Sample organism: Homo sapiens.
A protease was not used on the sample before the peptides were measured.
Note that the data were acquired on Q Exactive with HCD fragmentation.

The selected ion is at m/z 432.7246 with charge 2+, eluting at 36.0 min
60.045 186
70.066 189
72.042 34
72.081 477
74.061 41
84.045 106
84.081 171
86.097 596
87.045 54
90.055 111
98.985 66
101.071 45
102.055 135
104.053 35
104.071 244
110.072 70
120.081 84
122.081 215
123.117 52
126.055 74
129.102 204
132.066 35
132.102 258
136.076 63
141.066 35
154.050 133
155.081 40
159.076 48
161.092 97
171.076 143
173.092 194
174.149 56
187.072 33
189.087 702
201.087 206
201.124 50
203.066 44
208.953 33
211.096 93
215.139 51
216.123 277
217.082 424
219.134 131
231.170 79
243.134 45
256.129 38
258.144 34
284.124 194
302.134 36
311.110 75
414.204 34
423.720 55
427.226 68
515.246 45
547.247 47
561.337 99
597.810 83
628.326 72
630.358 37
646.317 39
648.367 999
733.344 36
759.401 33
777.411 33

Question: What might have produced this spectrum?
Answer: SESSRVSL
Reliability: secure

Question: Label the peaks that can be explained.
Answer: 60.045: a1, 72.081: immonium V, 84.045: immonium E-H2O, 86.097: immonium L/I, 102.055: immonium E, 132.102: y1, 189.087: a2, 201.124: y2-H2O, 217.082: b2, 219.134: y2, 423.720: parent-H2O^2, 547.247: b5, 561.337: y5, 630.358: y6-H2O, 646.317: b6, 648.367: y6, 733.344: b7, 759.401: y7-H2O, 777.411: y7

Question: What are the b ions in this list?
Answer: b2, b5, b6 and b7.

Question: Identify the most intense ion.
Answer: The ion y6 gives the peak at m/z 648.367; it corresponds to the last 6 residues (SSRVSL), charge 1+.